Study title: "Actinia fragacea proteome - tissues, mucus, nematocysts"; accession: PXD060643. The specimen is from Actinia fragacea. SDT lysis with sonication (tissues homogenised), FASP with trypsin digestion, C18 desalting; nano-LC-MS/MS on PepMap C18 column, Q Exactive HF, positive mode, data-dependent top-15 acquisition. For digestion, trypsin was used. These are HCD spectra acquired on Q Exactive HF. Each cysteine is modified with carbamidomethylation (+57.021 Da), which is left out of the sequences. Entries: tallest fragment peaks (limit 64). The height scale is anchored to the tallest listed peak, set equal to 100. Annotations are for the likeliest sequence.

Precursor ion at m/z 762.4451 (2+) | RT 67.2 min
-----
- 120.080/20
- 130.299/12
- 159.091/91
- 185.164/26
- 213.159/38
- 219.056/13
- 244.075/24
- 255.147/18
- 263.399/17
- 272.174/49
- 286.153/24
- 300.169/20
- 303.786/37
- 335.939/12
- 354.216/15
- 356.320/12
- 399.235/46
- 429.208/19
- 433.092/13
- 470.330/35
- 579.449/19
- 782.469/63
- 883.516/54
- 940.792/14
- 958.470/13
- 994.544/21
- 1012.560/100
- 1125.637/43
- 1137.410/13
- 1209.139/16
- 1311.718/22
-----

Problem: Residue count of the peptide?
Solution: A total of 13 residues.

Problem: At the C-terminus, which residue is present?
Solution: Lysine (K).

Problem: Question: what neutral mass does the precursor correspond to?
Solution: 1522.876 Da, calculated as (m/z − 1.00728) × 2.

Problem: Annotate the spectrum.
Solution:
  470.330 y4
  782.469 y7
  883.516 y8
  1012.560 y9
  1125.637 y10
  1311.718 y11
  213.159 b2
  399.235 b3
  994.544 y9-H2O
  185.164 a2
  272.174 internal-WI-CO
  286.153 internal-VW
  300.169 internal-WI
  429.208 internal-WIE
  159.091 Imm-W

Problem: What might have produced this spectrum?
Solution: IVWIETPTNPLLK
Match confidence: 99%
Next best: none

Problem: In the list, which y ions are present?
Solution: y4, y7, y8, y9, y10 and y11.